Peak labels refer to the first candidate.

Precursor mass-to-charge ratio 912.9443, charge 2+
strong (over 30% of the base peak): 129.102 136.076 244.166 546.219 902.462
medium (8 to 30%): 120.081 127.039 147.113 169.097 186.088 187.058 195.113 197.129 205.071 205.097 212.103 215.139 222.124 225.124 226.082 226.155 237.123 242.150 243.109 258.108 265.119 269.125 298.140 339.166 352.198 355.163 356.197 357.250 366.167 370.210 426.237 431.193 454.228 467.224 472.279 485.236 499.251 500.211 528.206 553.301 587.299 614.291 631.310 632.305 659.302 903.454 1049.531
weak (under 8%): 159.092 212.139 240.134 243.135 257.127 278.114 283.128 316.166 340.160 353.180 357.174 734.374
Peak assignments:
147.113: y1
244.166: y2
357.250: y3
472.279: y4
587.299: y5
734.374: y6
902.462: y8
1049.531: y9
242.150: b2
370.210: b3
499.251: b4
129.102: y1-H2O
226.155: y2-H2O
225.124: b2-NH3
352.198: b3-H2O
353.180: b3-NH3
316.166: internal FPA
431.193: internal PAFD
546.219: internal PAFDD
659.302: internal PAFDDL
120.081: imm. F
136.076: imm. Y
Possible identities:
1. [+42.0106]-AKQEYNFPAFDDLPK: 0.99
Modifications: acetylation on the N-terminus
Chemical formula: C85H121N19O26
Mass error: +0.6 ppm
Intensity explained: 51%
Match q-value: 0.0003
Protein match: Cyclase (AA0117_g10766, A0A177DTT8)
Protein positions: 2-16
Order not shown by the fragments: A1-K2, Y5-N6, P8-A9

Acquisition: Sample conditions: organism: Alternaria alternata; material: resting conidia. Protein cleavage by trypsin. The data come from Q Exactive.